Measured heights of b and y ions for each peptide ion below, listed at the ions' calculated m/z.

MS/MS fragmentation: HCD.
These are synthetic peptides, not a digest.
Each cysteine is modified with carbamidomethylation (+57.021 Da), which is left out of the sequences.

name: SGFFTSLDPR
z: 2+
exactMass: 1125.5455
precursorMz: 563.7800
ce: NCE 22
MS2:
145.061 : 1.6 = b2
175.119 : 0.9 = y1
272.172 : 100.0 = y2
292.129 : 45.3 = b3
344.685 : 0.5 = y6++
387.199 : 9.3 = y3
418.219 : 5.8 = y7++
439.198 : 13.1 = b4
491.753 : 10.3 = y8++
500.283 : 10.2 = y4
520.264 : 1.0 = y9++
540.245 : 10.9 = b5
587.315 : 35.1 = y5
627.277 : 3.4 = b6
688.362 : 57.9 = y6
740.361 : 2.5 = b7
835.431 : 42.2 = y7
855.388 : 14.4 = b8
982.499 : 1.9 = y8
1039.521 : 0.4 = y9
$$$$

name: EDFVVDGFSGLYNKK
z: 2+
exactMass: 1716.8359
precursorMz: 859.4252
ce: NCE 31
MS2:
147.113 : 13.7 = y1
245.077 : 60.1 = b2
275.208 : 8.1 = y2
389.251 : 17.8 = y3
392.145 : 100.0 = b3
491.214 : 39.0 = b4
507.274 : 5.0 = y9++
552.314 : 16.7 = y4
564.788 : 4.0 = y10++
590.282 : 4.6 = b5
614.322 : 15.9 = y11++
663.856 : 11.1 = y12++
665.398 : 4.2 = y5
722.420 : 18.9 = y6
737.390 : 16.0 = y13++
809.452 : 26.5 = y7
956.520 : 10.3 = y8
1013.541 : 53.6 = y9
1128.568 : 83.5 = y10
1227.637 : 91.1 = y11
1326.705 : 16.2 = y12
$$$$

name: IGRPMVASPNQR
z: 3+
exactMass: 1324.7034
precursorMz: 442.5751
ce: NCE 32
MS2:
171.113 : 2.8 = b2
175.119 : 15.6 = y1
257.640 : 42.2 = y4++
278.157 : 5.5 = b5++
301.156 : 5.2 = y5++
303.178 : 7.4 = y2
327.214 : 11.1 = b3
327.691 : 5.5 = b6++
363.210 : 4.9 = b7++
406.726 : 2.2 = b8++
417.220 : 27.0 = y3
424.267 : 1.2 = b4
500.256 : 0.7 = y9++
512.274 : 0.7 = b10++
514.273 : 100.0 = y4
555.307 : 44.9 = b5
576.303 : 0.7 = b11++
578.306 : 1.3 = y10++
601.305 : 45.5 = y5
606.817 : 30.3 = y11++
654.376 : 34.5 = b6
672.342 : 35.5 = y6
725.413 : 25.9 = b7
771.411 : 3.3 = y7
812.445 : 7.3 = b8
999.504 : 2.0 = y9
$$$$

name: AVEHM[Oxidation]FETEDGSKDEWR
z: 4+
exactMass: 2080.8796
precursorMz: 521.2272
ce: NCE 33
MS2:
171.113 : 42.8 = b2
175.119 : 21.9 = y1
361.198 : 54.6 = y2
367.185 : 12.4 = y5++
410.701 : 13.3 = y6++
437.214 : 5.9 = b4
439.212 : 100.0 = y7++
481.208 : 2.7 = b8++
490.241 : 24.2 = y3
496.725 : 64.8 = y8++
561.247 : 33.9 = y9++
584.250 : 12.7 = b5
594.918 : 46.9 = y14+++
605.268 : 57.4 = y4
611.770 : 87.6 = y10++
637.932 : 23.8 = y15+++
670.955 : 32.6 = y16+++
676.292 : 22.4 = y11++
731.318 : 19.8 = b6
733.363 : 16.7 = y5
749.826 : 41.3 = y12++
820.395 : 7.5 = y6
823.344 : 31.4 = y13++
860.361 : 8.9 = b7
877.416 : 20.6 = y7
891.873 : 3.7 = y14++
992.443 : 24.9 = y8
1121.486 : 5.6 = y9
1222.533 : 6.3 = y10
$$$$

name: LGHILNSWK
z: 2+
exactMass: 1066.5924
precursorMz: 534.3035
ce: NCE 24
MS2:
147.113 : 14.7 = y1
171.113 : 2.0 = b2
308.172 : 29.9 = b3
333.192 : 3.0 = y2
420.224 : 5.3 = y3
421.256 : 15.0 = b4
449.251 : 100.0 = y7++
477.761 : 34.9 = y8++
534.267 : 26.9 = y4
647.351 : 30.4 = y5
735.415 : 5.4 = b7
760.435 : 28.0 = y6
897.494 : 2.4 = y7
921.494 : 4.7 = b8
954.516 : 3.8 = y8
$$$$

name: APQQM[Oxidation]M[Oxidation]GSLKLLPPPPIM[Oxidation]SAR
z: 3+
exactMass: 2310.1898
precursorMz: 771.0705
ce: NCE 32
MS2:
169.097 : 3.8 = b2
175.119 : 6.7 = y1
297.156 : 2.0 = b3
297.157 : 2.0 = y5++
345.684 : 4.2 = y6++
394.210 : 33.8 = y7++
425.214 : 4.9 = b4
442.737 : 45.1 = y8++
491.263 : 100.0 = y9++
552.762 : 3.5 = b10++
572.250 : 3.0 = b5
609.305 : 33.2 = b11++
665.846 : 11.0 = b12++
690.360 : 6.2 = y6
714.373 : 1.8 = b13++
719.285 : 2.0 = b6
787.413 : 22.9 = y7
863.339 : 3.7 = b8
870.481 : 1.4 = y16++
884.466 : 32.0 = y8
943.999 : 1.6 = y17++
976.423 : 14.6 = b9
981.519 : 82.2 = y9
1094.603 : 4.3 = y10
1104.518 : 4.2 = b10
1207.687 : 1.9 = y11
1217.602 : 3.8 = b11
1330.686 : 10.2 = b12
$$$$

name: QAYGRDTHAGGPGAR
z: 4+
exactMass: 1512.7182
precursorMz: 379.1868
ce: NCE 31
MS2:
175.119 : 29.4 = y1
200.103 : 0.9 = b2
200.619 : 33.1 = y4++
229.130 : 9.5 = y5++
246.156 : 13.6 = y2
257.640 : 1.5 = y6++
288.648 : 1.1 = b5++
293.159 : 2.3 = y7++
303.178 : 87.1 = y3
361.688 : 8.3 = y8++
384.527 : 17.9 = y12+++
400.230 : 32.2 = y4
412.212 : 8.6 = y9++
420.188 : 6.5 = b4
438.881 : 14.1 = y13+++
447.209 : 4.6 = b14+++
462.560 : 6.7 = y14+++
465.215 : 2.5 = b8++
469.726 : 2.3 = y10++
514.273 : 100.0 = y6
576.287 : 6.3 = y12++
576.289 : 6.3 = b5
585.310 : 64.5 = y7
657.819 : 3.1 = y13++
722.369 : 1.7 = y8
792.363 : 1.5 = b7
$$$$

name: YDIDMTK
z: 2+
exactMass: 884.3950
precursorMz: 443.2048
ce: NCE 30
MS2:
147.113 : 57.1 = y1
248.160 : 47.0 = y2
279.098 : 41.7 = b2
379.201 : 41.8 = y3
494.228 : 47.9 = y4
607.312 : 81.2 = y5
722.339 : 100.0 = y6
$$$$

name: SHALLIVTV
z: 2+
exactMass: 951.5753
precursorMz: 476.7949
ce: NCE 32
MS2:
110.071 : 4.7 = H immonium
118.086 : 31.8 = y1
219.134 : 88.8 = y2
225.098 : 20.9 = b2
296.135 : 33.5 = b3
409.219 : 46.5 = b4
522.303 : 100.0 = b5
635.388 : 90.3 = b6
734.456 : 23.0 = b7
$$$$

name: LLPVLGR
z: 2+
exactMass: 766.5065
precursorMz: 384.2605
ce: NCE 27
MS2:
175.119 : 2.3 = y1
227.175 : 10.7 = b2
232.140 : 3.2 = y2
271.176 : 98.7 = y5++
324.228 : 0.1 = b3
327.719 : 0.9 = y6++
345.224 : 34.0 = y3
444.293 : 19.2 = y4
541.346 : 100.0 = y5
654.430 : 0.8 = y6
$$$$

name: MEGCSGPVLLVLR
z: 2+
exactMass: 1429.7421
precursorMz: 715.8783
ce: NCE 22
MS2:
175.119 : 15.6 = y1
261.090 : 60.2 = b2
288.203 : 27.7 = y2
318.112 : 17.3 = b3
387.271 : 32.0 = y3
478.142 : 31.8 = b4
500.355 : 34.4 = y4
557.326 : 11.2 = y10++
565.174 : 13.7 = b5
585.837 : 35.7 = y11++
613.440 : 28.9 = y5
622.196 : 13.8 = b6
650.358 : 24.0 = y12++
809.561 : 65.5 = y7
818.317 : 9.0 = b8
866.582 : 67.8 = y8
931.401 : 17.1 = b9
953.614 : 100.0 = y9
1044.485 : 19.7 = b10
1113.645 : 16.7 = y10
1143.554 : 14.1 = b11
1170.666 : 87.1 = y11
1256.638 : 6.8 = b12
1299.709 : 6.6 = y12
$$$$